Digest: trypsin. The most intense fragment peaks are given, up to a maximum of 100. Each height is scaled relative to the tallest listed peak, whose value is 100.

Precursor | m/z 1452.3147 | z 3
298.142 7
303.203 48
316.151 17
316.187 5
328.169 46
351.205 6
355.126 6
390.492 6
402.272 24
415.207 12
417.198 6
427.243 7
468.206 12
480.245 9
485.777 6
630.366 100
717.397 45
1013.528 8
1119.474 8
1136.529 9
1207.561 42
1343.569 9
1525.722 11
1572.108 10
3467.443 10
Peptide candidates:
* VSIDTSSLQYENDDLM[Oxidation]RPDFNNDDYAIAC[Carbamidomethyl]C[Carbamidomethyl]VSPMVVGK, toss-up
Annotated peaks:
298.14: int SID-H2O
303.20: y3
316.15: int SID
328.17: int PMV
402.27: y4
417.20: int SIDT
630.37: y6
717.40: y7
1136.53: y10
1207.56: y11